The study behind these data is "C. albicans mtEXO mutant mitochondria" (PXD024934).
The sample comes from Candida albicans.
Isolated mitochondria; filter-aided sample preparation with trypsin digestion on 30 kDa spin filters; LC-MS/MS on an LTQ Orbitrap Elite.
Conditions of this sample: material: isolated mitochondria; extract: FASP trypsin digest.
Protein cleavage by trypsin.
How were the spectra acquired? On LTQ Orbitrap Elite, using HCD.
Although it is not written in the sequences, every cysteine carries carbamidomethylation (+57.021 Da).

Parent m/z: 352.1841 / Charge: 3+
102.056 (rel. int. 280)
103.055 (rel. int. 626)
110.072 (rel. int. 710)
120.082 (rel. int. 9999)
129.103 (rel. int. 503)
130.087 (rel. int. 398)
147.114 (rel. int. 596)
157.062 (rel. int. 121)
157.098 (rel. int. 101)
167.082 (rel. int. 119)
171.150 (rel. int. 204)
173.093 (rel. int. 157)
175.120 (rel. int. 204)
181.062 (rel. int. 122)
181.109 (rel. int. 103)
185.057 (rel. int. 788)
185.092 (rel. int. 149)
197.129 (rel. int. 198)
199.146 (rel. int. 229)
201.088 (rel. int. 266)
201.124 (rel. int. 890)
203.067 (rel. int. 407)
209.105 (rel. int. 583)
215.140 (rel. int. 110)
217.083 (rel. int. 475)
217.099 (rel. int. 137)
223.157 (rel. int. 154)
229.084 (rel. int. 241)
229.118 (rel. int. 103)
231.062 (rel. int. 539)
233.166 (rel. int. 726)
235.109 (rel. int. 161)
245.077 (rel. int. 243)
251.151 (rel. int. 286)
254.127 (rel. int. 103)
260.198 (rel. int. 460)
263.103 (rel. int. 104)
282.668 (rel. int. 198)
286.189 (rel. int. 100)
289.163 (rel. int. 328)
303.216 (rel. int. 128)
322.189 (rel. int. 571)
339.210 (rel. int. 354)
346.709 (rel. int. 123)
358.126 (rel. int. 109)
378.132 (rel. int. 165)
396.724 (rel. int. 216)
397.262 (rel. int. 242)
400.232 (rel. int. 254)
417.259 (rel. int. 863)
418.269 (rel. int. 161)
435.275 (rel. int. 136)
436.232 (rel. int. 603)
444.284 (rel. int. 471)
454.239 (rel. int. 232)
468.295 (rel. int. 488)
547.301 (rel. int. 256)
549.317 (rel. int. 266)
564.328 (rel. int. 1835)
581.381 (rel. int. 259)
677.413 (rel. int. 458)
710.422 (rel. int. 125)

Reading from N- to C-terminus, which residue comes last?
K, that is, lysine.

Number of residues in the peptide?
It contains 8 residues.

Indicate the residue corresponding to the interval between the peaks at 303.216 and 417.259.
A residue mass of 114.043, that of asparagine (N), matches the observed gap of 114.043.

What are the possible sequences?
FDDLFNRK, probability 99%

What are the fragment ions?
* 120.082 = imm. F
* 129.103 = y1-H2O
* 130.087 = y1-NH3
* 147.114 = y1
* 201.124 = DL-CO internal
* 203.067 = DD-CO internal
* 229.118 = DL internal
* 231.062 = DD internal
* 235.109 = a2
* 263.103 = b2
* 282.668 = y4^2
* 286.189 = y2-NH3
* 303.216 = y2
* 339.210 = y5^2
* 378.132 = b3
* 396.724 = y6^2
* 400.232 = y3-NH3
* 417.259 = y3
* 454.239 = y7^2
* 547.301 = y4-NH3
* 564.328 = y4
* 677.413 = y5

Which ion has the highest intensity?
Ion imm. F is the peak at m/z 120.082: the immonium ion of phenylalanine.

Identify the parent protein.
37 kDa cell surface protein (CSP37, P53707), residues 314 to 321; it is shared, with other genes numbering 1.

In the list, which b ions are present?
b2 and b3.

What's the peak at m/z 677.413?
m/z 677.413 is y5: the last 5 residues (LFNRK), charge 1+.